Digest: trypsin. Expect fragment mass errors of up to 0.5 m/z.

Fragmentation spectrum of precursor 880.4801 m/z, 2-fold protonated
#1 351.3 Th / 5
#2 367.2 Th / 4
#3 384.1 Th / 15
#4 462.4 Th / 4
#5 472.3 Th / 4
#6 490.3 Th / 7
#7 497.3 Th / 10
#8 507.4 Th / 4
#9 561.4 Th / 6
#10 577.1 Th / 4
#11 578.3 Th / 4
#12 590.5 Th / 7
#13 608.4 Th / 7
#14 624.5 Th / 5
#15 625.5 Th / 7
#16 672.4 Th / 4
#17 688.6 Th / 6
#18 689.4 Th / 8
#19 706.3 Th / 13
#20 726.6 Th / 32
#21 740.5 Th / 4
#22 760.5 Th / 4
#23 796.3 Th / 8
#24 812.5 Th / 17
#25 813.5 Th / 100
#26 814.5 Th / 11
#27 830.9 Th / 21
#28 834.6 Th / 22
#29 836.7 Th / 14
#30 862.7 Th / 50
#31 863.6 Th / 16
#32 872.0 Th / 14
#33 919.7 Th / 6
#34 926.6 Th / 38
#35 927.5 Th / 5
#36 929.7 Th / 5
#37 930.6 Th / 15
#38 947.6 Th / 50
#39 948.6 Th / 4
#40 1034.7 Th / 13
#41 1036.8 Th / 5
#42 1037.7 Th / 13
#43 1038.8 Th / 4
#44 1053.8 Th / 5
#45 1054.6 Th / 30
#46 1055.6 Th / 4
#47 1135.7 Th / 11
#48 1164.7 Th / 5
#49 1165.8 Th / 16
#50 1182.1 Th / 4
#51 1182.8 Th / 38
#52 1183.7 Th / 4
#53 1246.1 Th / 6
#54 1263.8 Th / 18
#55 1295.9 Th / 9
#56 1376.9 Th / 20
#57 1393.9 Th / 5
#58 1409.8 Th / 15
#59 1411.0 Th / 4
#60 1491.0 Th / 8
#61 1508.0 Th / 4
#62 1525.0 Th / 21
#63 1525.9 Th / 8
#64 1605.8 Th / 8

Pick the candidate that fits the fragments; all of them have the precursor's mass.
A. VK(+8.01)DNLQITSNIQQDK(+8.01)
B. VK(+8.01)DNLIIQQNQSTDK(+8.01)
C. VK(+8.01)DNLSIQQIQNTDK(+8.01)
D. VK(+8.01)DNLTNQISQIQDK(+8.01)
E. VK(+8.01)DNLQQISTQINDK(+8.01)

E; VK(+8.01)DNLQQISTQINDK(+8.01). b and y ions matched to peaks: 12 for A, 9 for B, 11 for C, 13 for D and 24 for E.

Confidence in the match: 0.99
What each peak is:
384.1  y3
497.3  y4
625.5  y5
726.6  y6
813.5  y7
926.6  y8
1054.6  y9
1182.8  y10
1295.9  y11
1409.8  y12
1525.0  y13
830.9  y14 2+
351.3  b3
706.3  b6
834.6  b7
947.6  b8
1034.7  b9
1135.7  b10
1263.8  b11
1376.9  b12
1491.0  b13
1605.8  b14
367.2  y3-NH3
608.4  y5-NH3
1036.8  y9-H2O
1037.7  y9-NH3
1164.7  y10-H2O
1165.8  y10-NH3
561.4  b5-NH3
688.6  b6-H2O
689.4  b6-NH3
929.7  b8-H2O
930.6  b8-NH3
919.7  a8
814.5  y7 isotope
927.5  y8 isotope
948.6  b8 isotope
1038.8  y9-NH3 isotope
1055.6  y9 isotope
1183.7  y10 isotope
1411.0  y12 isotope
1525.9  y13 isotope